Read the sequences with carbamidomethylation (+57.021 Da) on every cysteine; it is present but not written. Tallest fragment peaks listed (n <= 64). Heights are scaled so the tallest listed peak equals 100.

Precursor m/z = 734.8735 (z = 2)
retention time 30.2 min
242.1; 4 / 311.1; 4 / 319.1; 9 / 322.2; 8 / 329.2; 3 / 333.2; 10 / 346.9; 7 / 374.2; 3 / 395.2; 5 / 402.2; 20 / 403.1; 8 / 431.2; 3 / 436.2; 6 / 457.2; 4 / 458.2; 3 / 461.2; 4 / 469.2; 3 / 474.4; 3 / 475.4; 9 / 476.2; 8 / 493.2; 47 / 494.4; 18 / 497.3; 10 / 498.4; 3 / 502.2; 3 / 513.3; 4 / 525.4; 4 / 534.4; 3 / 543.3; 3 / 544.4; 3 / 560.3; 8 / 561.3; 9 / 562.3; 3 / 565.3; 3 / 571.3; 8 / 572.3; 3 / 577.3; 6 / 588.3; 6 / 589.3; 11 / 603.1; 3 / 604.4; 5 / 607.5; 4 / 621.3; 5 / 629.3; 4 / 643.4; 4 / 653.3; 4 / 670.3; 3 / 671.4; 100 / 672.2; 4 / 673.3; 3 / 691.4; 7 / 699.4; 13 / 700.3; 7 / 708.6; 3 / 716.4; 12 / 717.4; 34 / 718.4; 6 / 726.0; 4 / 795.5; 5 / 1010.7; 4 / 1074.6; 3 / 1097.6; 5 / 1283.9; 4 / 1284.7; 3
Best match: GKGESSQSTLVYGR 0.90
Chemical formula: C61H101N19O23
Monoisotopic mass: 1467.7318 Da
Intensity explained: 11%
Bonds covered: 5 of 13
Protein's organism: Thermaerobacillus caldiproteolyticus
Neutral mass: 1467.732 Da
Cleavage: one end was not made by the enzyme
What each peak is: 395.2: y3 | 431.2: a5 | 497.3: y9-H2O²⁺ or y9-NH3²⁺ | 589.3: y5-H2O | 607.5: y5 | 691.4: y6-NH3 | 708.6: y6 | 795.5: y7 | 1074.6: b11 | 1097.6: y10

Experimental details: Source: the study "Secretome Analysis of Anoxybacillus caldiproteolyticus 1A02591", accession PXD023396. organism=Thermaerobacillus caldiproteolyticus. Conditions of this sample: strain: 1A02591; material: culture supernatant (secretome); medium: casein medium (0.3% casein, 0.2% yeast extract, artificial seawater, pH 7.5); time: 12 h growth at 55°C; extract: TCA/acetone precipitated proteins, trypsin digest; genome: JAEILW000000000. Protein digestion was performed with trypsin. Instrument and fragmentation method: LTQ Orbitrap Elite, CID. The fragment scans are low resolution (about ±0.5 m/z).